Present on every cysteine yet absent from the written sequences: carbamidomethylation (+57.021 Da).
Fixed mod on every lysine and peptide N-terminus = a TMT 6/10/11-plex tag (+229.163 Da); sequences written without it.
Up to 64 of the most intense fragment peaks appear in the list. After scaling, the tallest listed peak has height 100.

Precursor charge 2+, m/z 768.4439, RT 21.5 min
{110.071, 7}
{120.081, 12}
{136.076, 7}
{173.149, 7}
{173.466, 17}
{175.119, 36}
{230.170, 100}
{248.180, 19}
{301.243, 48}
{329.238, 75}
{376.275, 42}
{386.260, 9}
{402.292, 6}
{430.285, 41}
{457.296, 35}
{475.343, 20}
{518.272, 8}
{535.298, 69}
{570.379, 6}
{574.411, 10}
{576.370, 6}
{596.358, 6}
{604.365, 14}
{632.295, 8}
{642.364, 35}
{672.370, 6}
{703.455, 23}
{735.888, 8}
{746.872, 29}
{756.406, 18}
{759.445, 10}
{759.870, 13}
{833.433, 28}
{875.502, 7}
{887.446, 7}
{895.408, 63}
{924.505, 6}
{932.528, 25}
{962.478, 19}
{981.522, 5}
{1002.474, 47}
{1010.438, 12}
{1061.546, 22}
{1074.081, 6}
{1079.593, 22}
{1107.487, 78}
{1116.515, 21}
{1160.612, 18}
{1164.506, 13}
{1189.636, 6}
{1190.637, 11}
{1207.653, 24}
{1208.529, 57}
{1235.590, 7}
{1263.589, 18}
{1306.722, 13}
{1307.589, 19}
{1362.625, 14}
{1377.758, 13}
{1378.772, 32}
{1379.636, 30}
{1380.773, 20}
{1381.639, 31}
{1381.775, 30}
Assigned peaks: {"120.081": "imm F", "230.170": "cleaved tag", "301.243": "a1", "329.238": "b1", "376.275": "y1", "457.296": "b2", "475.343": "y2", "574.411": "y3", "576.370": "a3", "604.365": "b3", "703.455": "y4", "759.445": "precursor-18^2", "833.433": "b6", "875.502": "y6", "932.528": "y7", "962.478": "b7", "1061.546": "b8", "1079.593": "y8", "1160.612": "b9", "1189.636": "y9-18", "1207.653": "y9"}
Shortlist: {"VQFGGDEVVK": "99%"}
Molecular formula: C64[13C]8H116N14[15N]2O20; Monoisotopic mass: 1534.8761 Da; Mass error: -1.8 ppm; Matched intensity: 38%; Backbone bonds with an ion: 8 of 9; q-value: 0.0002; Observed mass: 1534.873 Da; Residues whose order the peaks leave open: G5-D6

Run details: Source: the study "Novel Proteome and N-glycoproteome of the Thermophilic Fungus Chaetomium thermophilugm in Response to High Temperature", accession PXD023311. This sample is of Thermochaetoides thermophila origin. Conditions of this sample: strain: CGMCC 3.17990; material: mycelium; medium: CCM medium; time: 3 days growth; temperature: 30, 50 and 55 °C mixed in one TMT set; fraction: 15. Digestion enzyme: trypsin. The instrument in this experiment was Q Exactive Plus; ions were fragmented by HCD.